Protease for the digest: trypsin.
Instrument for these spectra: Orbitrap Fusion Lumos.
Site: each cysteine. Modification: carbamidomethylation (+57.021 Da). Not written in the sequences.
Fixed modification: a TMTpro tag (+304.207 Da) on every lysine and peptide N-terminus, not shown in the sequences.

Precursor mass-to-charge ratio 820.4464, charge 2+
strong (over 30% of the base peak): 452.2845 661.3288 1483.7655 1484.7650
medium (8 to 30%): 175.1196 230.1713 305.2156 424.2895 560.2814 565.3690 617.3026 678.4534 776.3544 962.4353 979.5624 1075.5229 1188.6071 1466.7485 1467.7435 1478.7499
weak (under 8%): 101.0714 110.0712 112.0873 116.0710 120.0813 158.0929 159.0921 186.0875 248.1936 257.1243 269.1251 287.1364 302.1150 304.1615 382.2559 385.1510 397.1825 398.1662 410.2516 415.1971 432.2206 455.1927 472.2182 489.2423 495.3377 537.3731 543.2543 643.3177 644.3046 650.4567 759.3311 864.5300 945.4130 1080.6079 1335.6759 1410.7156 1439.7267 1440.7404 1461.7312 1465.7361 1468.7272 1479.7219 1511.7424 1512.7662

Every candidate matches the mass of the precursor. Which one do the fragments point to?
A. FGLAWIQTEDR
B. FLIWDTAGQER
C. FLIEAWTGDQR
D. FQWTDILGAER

The peptide is FLIWDTAGQER (B). b and y ions matched to peaks: 4 for A, 16 for B, 8 for C and 6 for D.

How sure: 99%
Assignments: imm(Q) (101.0714), imm(R-NH3) (112.0873), imm(F) (120.0813), y1-NH3 (158.0929), imm(W) (159.0921), y1 (175.1196), internal GQ (186.0875), internal AGQ (257.1243), y2-NH3 (287.1364), internal WD (302.1150), y2 (304.1615), tag ion (305.2156), y3-NH3 (415.1971), a1 (424.2895), y3 (432.2206), b1 (452.2845), y4-NH3 (472.2182), y4 (489.2423), a2 (537.3731), y5-NH3 (543.2543), y5 (560.2814), b2 (565.3690), y6-H2O (643.3177), y6-NH3 (644.3046), a3 (650.4567), y6 (661.3288), b3 (678.4534), y7-NH3 (759.3311), y7 (776.3544), b4 (864.5300), y8-NH3 (945.4130), y8 (962.4353), b5 (979.5624), y9 (1075.5229), b6 (1080.6079), y10 (1188.6071)